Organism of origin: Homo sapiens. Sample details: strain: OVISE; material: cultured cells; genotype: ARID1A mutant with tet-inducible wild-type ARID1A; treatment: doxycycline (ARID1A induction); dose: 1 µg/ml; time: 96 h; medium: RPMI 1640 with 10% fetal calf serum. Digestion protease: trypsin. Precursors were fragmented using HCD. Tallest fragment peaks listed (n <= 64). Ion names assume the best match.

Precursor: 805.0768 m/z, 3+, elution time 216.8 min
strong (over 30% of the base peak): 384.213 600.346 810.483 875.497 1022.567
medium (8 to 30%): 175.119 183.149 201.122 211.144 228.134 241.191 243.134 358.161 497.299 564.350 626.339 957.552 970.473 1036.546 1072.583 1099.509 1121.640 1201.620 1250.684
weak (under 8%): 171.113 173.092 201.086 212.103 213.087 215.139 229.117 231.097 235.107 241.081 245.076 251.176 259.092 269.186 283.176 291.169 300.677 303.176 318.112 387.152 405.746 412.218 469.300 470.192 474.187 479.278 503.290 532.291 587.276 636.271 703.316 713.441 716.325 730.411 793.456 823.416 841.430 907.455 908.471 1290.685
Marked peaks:
mz,ion
175.12,y(1)
183.15,int. PL-CO
201.12,int. TV
211.14,int. PL
215.14,int. IE-CO
228.13,int. VQ
229.12,int. LD
231.10,int. EE-CO
241.08,int. EE-H2O
241.19,a(2)
243.13,int. IE
245.08,int. ED
251.18,b(2)-H2O
259.09,int. EE
269.19,b(2)
300.68,y(5)++
303.18,y(2)
358.16,int. DIE
384.21,b(3)
387.15,int. QEE
405.75,y(7)++
469.30,a(4)
479.28,y(8)++
497.30,b(4)
503.29,y(4)
600.35,y(5)
626.34,b(5)
793.46,y(7)-NH3
810.48,y(7)
823.42,b(7)-H2O
841.43,b(7)
957.55,y(8)
970.47,b(8)
1072.58,y(9)
1099.51,b(9)
1201.62,y(10)
Best candidate: (ac)-LLDIESQEELEDFPLPTVQR
Conf.: 99%
Also possible: nothing close
Molecular formula: C107H169N25O38 | Matched intensity: 63% | Cleavages seen: 15 of 19